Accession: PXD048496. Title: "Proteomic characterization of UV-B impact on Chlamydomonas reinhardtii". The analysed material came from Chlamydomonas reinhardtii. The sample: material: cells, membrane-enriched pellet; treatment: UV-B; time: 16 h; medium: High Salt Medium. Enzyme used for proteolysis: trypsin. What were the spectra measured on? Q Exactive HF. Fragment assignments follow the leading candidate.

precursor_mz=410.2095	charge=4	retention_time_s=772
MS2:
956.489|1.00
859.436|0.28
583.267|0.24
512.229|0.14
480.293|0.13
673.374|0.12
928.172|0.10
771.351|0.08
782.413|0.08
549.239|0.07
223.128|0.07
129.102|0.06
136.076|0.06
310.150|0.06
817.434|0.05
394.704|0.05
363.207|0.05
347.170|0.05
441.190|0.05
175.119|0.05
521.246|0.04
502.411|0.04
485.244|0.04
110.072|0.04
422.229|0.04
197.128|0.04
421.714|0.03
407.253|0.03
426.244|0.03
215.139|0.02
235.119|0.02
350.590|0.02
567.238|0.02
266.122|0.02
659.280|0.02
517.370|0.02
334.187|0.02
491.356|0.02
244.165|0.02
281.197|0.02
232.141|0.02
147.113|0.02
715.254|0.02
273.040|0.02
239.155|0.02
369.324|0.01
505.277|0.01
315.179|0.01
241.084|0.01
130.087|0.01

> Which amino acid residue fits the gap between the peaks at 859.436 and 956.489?
It works out to 97.053, which fits proline (P) (residue mass 97.053).

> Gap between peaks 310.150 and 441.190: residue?
The gap amounts to 131.040; the matching residue is methionine (M) at residue mass 131.040.

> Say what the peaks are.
{"y1 +R": 175.119, "y5": 673.374, "y6(2+) +D": 394.704, "y7 +A": 859.436, "y8 +P": 956.489, "b3 +ATH": 310.150, "b4 +M": 441.190, "b5 +A": 512.229, "b6 +A": 583.267, "VP internal": 197.128, "imm H": 110.072}

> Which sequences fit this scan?
ATHMAAVPADIDRNR [99%]